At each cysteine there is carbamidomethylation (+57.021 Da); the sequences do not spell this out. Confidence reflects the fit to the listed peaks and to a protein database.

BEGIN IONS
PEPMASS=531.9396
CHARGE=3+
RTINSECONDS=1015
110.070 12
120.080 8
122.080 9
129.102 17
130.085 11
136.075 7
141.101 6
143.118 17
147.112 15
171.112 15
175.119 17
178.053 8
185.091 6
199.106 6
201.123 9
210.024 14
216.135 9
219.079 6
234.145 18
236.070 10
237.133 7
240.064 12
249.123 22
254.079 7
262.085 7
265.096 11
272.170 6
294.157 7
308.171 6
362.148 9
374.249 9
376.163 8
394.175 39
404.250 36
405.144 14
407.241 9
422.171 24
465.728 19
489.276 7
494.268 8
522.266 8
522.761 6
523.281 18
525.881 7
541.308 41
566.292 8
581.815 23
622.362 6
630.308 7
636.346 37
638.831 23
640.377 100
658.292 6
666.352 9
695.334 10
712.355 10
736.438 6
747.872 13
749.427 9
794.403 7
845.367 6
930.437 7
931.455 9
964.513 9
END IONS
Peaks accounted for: 175.119 -> y1 | 374.249 -> y3 | 489.276 -> y4 | 636.346 -> y5 | 749.427 -> y6 | 964.513 -> y8 | 581.815 -> y10 2+ | 638.831 -> y11 2+ | 712.355 -> y12 2+ | 747.872 -> y13 2+ | 171.112 -> b2 | 845.367 -> b8 | 566.292 -> b6-CH4SO | 143.118 -> a2 | 120.080 -> imm(F)
Top candidate: VAM[Oxidation]NPTNTIFDAKR 99%
Mods: oxidation on M3
Formula: C68H112N20O22S
Error: -0.7 ppm
Intensity explained: 24%
Bond coverage: 10 of 13
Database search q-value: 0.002
Protein: Heat shock-related 70 kDa protein 2 (HSPA2, P54652)
Position in protein: 60-73
Stretches of unproven order: P5-T6, N7-T8, A12-K13

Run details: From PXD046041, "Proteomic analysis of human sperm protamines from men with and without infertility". Sample organism: Homo sapiens. Sample conditions: material: sperm; extract: acid-extracted protamines, gel bands of protamine 1 and 2. The proteins had been digested by trypsin. The mass spectrometer was Orbitrap Fusion Lumos.